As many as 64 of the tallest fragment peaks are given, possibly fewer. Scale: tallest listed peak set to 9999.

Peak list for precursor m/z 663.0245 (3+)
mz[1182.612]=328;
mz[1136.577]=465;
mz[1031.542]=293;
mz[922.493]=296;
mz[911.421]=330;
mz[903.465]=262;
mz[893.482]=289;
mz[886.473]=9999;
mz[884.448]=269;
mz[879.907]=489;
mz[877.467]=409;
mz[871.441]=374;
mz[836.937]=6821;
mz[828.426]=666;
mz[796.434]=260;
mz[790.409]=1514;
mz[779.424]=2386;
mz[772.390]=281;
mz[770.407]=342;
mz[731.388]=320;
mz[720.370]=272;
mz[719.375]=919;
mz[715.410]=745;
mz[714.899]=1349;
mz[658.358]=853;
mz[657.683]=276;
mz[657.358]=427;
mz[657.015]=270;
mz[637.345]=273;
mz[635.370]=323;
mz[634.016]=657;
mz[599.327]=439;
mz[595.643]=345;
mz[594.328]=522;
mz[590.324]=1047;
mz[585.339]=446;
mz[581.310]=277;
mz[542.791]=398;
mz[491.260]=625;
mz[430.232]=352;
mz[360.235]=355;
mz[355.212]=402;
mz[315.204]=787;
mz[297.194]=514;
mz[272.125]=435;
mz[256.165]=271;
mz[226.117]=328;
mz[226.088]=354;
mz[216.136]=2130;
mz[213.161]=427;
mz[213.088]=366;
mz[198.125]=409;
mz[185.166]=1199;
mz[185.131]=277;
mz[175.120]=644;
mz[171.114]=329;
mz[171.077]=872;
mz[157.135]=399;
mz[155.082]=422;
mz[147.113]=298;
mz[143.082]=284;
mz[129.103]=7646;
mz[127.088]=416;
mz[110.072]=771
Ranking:
1. SKVDELQRQLAEVSTQR [very high]
Mods: none; Formula: C82H143N27O30; Calculated monoisotopic mass: 1986.0494 Da; Precursor mass error: +1.1 ppm; Bond coverage: 14 of 16; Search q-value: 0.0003; Neutral mass: 1986.052 Da; Order taken from the database: S14-Q16
Annotation:
175.120 y1
491.260 y4
590.324 y5
719.375 y6
790.409 y7
1031.542 y9
594.328 y10++
658.358 y11++
714.899 y12++
779.424 y13++
836.937 y14++
886.473 y15++
634.016 y16+++
216.136 b2
315.204 b3
430.232 b4
542.791 b9++
599.327 b10++
772.390 y7-H2O
770.407 y13-H2O++
828.426 y14-NH3++
877.467 y15-H2O++
198.125 b2-H2O
297.194 b3-H2O
657.015 parent-H2O+++
657.358 parent-NH3+++
157.135 LA-CO internal
185.131 LA internal

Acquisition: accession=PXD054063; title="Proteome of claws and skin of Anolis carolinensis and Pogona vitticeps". The study's record names Anolis carolinensis and Pogona vitticeps. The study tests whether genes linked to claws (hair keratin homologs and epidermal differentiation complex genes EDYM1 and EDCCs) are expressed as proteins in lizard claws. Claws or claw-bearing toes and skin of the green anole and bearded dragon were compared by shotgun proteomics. Sample conditions: material: back skin. Peptides were generated by digestion with trypsin. Acquisition: HCD on Orbitrap Exploris 480.